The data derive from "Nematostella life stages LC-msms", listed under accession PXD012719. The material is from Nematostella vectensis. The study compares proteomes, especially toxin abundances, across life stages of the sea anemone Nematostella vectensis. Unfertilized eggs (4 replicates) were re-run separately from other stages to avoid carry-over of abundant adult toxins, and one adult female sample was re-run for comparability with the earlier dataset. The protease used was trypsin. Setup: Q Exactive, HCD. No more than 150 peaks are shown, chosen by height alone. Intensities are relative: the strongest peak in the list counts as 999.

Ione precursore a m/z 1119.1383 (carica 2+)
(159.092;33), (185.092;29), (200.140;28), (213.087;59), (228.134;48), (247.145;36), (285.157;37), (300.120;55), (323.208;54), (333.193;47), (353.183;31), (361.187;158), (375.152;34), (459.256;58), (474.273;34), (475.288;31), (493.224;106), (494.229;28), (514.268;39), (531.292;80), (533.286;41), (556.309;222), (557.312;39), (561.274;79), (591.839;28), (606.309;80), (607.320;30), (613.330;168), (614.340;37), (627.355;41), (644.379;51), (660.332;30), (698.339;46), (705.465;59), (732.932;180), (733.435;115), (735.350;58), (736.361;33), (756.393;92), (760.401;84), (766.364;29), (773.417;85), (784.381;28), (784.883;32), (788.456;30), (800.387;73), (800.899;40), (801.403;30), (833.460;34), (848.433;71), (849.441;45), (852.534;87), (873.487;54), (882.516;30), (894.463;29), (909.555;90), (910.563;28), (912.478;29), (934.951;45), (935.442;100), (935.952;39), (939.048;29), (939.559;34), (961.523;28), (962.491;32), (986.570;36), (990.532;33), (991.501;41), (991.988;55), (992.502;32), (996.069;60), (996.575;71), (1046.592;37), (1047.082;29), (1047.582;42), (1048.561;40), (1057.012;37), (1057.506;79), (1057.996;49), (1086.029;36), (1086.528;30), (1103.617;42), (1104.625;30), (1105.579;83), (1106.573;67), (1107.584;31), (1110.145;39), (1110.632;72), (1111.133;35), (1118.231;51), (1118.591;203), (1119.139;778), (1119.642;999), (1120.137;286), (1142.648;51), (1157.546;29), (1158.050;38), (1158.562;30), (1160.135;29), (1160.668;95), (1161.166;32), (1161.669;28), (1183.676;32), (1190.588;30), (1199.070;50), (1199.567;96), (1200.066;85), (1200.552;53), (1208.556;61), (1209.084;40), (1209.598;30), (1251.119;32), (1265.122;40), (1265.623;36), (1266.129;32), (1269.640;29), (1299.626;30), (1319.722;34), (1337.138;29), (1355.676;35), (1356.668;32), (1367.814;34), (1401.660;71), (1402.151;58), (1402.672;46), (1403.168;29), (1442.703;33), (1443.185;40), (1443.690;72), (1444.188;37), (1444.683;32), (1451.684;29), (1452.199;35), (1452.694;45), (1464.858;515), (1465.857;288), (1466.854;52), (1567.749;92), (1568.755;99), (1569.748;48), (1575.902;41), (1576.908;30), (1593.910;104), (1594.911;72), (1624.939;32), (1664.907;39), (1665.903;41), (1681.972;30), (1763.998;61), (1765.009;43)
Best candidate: FVNLGIEPPKGVLLFGPPGTGK 0.99
Modifications: none | Formula: C107H169N25O27 | Monoisotopic mass: 2236.2620 Da | Mass error: +0.0 ppm | Bond coverage: 14 of 21 | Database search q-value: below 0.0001 | Observed mass: 2236.262 Da
Peak identities:
459.256  y5
556.309  y6
613.330  y7
760.401  y8
873.487  y9
986.570  y10
1142.648  y12
1367.814  y14
1464.858  y15
732.932  y15++
1593.910  y16
1763.998  y18
882.516  y18++
939.048  y19++
996.069  y20++
247.145  b2
361.187  b3
474.273  b4
531.292  b5
644.379  b6
773.417  b7
1624.939  b15
1681.972  b16
1575.902  y16-H2O
788.456  y16-H2O++
514.268  b5-NH3
627.355  b6-NH3
756.393  b7-NH3
333.193  a3
1110.145  parent-H2O++
1110.632  parent-NH3++
1119.139  parent++
200.140  int(NL-CO)
228.134  int(NL)
285.157  int(NLG)
323.208  int(PPK)
353.183  int(PPGT)
557.312  y6 13C
733.435  y15++ 13C
996.575  y20++ 13C
1111.133  parent-NH3++ 13C
1119.642  parent++ 13C
1120.137  parent++ 13C2
1465.857  y15 13C
1466.854  y15 13C2
1576.908  y16-H2O 13C
1594.911  y16 13C
1765.009  y18 13C